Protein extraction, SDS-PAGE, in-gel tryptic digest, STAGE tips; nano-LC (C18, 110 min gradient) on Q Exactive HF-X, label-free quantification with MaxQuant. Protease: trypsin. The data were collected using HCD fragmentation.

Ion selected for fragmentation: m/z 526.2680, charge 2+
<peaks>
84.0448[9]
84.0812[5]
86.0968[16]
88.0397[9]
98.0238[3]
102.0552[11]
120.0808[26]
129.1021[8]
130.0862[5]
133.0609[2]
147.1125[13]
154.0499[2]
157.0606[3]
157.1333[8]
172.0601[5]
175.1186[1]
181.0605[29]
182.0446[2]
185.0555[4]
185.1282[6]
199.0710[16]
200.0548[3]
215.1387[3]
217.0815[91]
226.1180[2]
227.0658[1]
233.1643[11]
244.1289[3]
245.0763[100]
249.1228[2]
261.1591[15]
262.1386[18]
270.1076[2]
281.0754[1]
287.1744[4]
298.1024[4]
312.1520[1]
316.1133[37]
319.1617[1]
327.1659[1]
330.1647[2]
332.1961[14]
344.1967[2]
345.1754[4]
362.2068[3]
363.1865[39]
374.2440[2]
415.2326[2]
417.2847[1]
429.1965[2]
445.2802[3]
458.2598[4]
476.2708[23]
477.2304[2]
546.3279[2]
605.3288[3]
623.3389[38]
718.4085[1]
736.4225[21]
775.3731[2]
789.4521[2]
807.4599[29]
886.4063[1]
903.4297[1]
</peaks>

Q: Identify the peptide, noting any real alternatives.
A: DEALFLTDK (confidence 0.99)

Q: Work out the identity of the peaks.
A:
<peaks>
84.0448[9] E-18 immonium
84.0812[5] K-17 immonium
86.0968[16] L/I immonium
88.0397[9] a1
98.0238[3] ?
102.0552[11] E immonium
120.0808[26] F immonium
129.1021[8] y1-18
130.0862[5] y1-17
133.0609[2] ?
147.1125[13] y1
154.0499[2] ?
157.0606[3] ?
157.1333[8] internal AL-28
172.0601[5] ?
175.1186[1] ?
181.0605[29] ?
182.0446[2] ?
185.0555[4] ?
185.1282[6] internal AL
199.0710[16] ?
200.0548[3] ?
215.1387[3] internal LT
217.0815[91] a2
226.1180[2] ?
227.0658[1] b2-18
233.1643[11] internal LF-28
244.1289[3] y2-18
245.0763[100] b2
249.1228[2] ?
261.1591[15] internal LF
262.1386[18] y2
270.1076[2] ?
281.0754[1] ?
287.1744[4] ?
298.1024[4] b3-18
312.1520[1] internal LTD-18
316.1133[37] b3
319.1617[1] ?
327.1659[1] ?
330.1647[2] internal LTD
332.1961[14] internal ALF
344.1967[2] internal FLT-18
345.1754[4] y3-18
362.2068[3] internal FLT
363.1865[39] y3
374.2440[2] internal LFL
415.2326[2] ?
417.2847[1] ?
429.1965[2] b4
445.2802[3] internal ALFL
458.2598[4] y4-18
476.2708[23] y4
477.2304[2] internal FLTD
546.3279[2] ?
605.3288[3] y5-18
623.3389[38] y5
718.4085[1] y6-18
736.4225[21] y6
775.3731[2] ?
789.4521[2] y7-18
807.4599[29] y7
886.4063[1] ?
903.4297[1] ?
</peaks>

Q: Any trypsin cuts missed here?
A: Zero.

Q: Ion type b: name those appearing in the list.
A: b2, b3 and b4.

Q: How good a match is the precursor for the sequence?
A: The m/z should be 526.2689 in theory, so the error is -1.8 ppm.